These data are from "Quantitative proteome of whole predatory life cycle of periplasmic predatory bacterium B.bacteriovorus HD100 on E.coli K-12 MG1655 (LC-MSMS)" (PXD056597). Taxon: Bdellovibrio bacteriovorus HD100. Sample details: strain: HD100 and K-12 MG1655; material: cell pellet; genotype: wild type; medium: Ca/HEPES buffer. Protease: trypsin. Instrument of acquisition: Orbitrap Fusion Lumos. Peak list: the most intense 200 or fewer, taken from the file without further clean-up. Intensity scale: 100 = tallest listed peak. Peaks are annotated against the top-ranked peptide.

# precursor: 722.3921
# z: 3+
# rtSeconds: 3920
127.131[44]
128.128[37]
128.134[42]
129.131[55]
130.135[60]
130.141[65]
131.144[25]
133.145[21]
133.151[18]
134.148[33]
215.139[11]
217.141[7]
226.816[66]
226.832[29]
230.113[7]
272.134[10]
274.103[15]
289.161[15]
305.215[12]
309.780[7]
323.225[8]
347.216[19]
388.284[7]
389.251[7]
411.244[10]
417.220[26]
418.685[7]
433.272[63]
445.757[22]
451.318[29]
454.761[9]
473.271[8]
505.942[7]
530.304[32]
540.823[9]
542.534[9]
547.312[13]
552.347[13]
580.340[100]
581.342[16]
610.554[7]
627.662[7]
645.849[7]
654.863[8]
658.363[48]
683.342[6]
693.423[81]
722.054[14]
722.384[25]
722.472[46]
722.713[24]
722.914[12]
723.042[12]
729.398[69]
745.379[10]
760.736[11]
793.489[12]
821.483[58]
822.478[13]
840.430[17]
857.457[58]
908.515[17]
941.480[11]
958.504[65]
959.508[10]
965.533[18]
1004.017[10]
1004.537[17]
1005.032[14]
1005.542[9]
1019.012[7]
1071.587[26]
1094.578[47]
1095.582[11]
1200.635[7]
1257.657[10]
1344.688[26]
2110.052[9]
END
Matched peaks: 289.161 -> y2 +NR, 417.220 -> y3 +Q, 530.304 -> y4 +L, 658.363 -> y5 +Q, 729.398 -> y6 +A, 857.457 -> y7 +Q, 958.504 -> y8 +T, 1071.587 -> y9 +L, 1200.635 -> y10 +E, 1257.657 -> y11 +G, 1344.688 -> y12 +S, 433.272 -> b1 +[TMTpro]-Q, 580.340 -> b2 +F, 693.423 -> b3 +L, 821.483 -> b4 +Q, 908.515 -> b5 +S, 965.533 -> b6 +G, 1094.578 -> b7 +E, 272.134 -> y2-NH3, 840.430 -> y7-NH3, 941.480 -> y8-NH3, 552.347 -> a2, 793.489 -> a4, 215.139 -> int. LT, 230.113 -> int. TQ, 274.103 -> int. SGE, 305.215 -> tag ion, 127.131 -> tag reporter, 128.128 -> tag reporter, 128.134 -> tag reporter, 129.131 -> tag reporter, 130.135 -> tag reporter, 130.141 -> tag reporter, 131.144 -> tag reporter, 133.145 -> tag reporter, 133.151 -> tag reporter, 134.148 -> tag reporter, 581.342 -> b2 iso1, 959.508 -> y8 iso1, 1095.582 -> b7 iso1
Proposed peptide: [TMTpro]-QFLQSGELTQAQLQNR - 99%
PTMs: a TMTpro tag on the N-terminus
Elemental formula: C87[13C]7H154N26[15N]2O30
Monoisotopic mass: 2164.1561 Da
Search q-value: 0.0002
Source protein: D-alanyl-D-alanine dipeptidase (aad, Q6MJW2)
Position in protein: 149-164
Taxon: Bdellovibrio bacteriovorus
Precursor neutral mass: 2164.154 Da
Order not shown by the fragments: N15-R16